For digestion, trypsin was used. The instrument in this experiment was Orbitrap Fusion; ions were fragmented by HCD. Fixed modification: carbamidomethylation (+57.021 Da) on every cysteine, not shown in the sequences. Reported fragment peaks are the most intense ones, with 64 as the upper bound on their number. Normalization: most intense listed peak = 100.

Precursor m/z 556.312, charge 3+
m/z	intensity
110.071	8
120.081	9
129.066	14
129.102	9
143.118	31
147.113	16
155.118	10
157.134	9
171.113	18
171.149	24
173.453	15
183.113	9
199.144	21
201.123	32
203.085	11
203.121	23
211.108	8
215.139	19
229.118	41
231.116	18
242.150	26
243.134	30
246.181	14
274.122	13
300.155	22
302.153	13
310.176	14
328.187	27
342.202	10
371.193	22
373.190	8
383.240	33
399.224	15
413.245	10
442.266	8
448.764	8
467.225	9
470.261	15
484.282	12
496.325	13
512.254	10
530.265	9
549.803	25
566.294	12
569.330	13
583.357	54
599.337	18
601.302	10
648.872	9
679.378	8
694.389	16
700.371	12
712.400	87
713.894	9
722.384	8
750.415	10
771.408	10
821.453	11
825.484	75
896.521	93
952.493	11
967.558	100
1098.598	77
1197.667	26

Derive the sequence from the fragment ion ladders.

Neutral mass 1665.914 Da (precursor m/z 556.312, 3+).

In the y series, reading runs from the C-terminus and begins at water plus a proton (19.018):
y1 147.113: +128.095 = K
y2 246.181: +99.068 = V
y3 383.240: +137.059 = H
y4 496.325: +113.085 = L/I
y5 583.357: +87.032 = S
y6 712.400: +129.043 = E
y7 825.484: +113.084 = L/I
y8 896.521: +71.037 = A
y9 967.558: +71.037 = A
y10 1098.598: +131.040 = M
y11 1197.667: +99.069 = V
Subtracting the last y ion from MH+: 469.25 = a gap, not read here

In the b series, reading runs from the N-terminus and begins at a proton (1.007):
b 129.066: +128.059 = possibly Q, or A + G (order not shown)
b 242.150: +113.084 = L/I
b 371.193: +129.043 = E
b 470.261: +99.068 = V
b 569.330: +99.069 = V
b 700.371: +131.041 = M
b 771.408: +71.037 = A

Sequence with mass gaps: {128.059}LEVVMAALESLHVK. L is written for L/I.

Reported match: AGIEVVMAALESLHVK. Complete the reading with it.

128.059: AG, 128.059 by calculation
The peptide's calculated mass is 1665.912 Da.

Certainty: 99%
Fragment assignments: 147.113 -> y1; 246.181 -> y2; 383.240 -> y3; 496.325 -> y4; 583.357 -> y5; 712.400 -> y6; 825.484 -> y7; 413.245 -> y7^2; 896.521 -> y8; 448.764 -> y8^2; 967.558 -> y9; 484.282 -> y9^2; 1098.598 -> y10; 549.803 -> y10^2; 1197.667 -> y11; 599.337 -> y11^2; 648.872 -> y12^2; 129.066 -> b2; 242.150 -> b3; 371.193 -> b4; 470.261 -> b5; 569.330 -> b6; 700.371 -> b7; 771.408 -> b8; 129.102 -> y1-H2O; 694.389 -> y6-H2O; 442.266 -> a5; 143.118 -> int(GI-CO); 171.113 -> int(GI); 171.149 -> int(VV-CO); 183.113 -> int(SL-H2O); 199.144 -> int(VV); 201.123 -> int(SL); 203.085 -> int(MA); 203.121 -> int(VM-CO); 211.108 -> int(EV-H2O); 215.139 -> int(IE-CO); 229.118 -> int(EV); 231.116 -> int(VM); 243.134 -> int(IE); 274.122 -> int(MAA); 300.155 -> int(GIE); 302.153 -> int(VMA); 310.176 -> int(EVV-H2O); 328.187 -> int(EVV); 342.202 -> int(IEV); 373.190 -> int(VMAA); 399.224 -> int(GIEV); 467.225 -> int(ESLH); 110.071 -> imm. H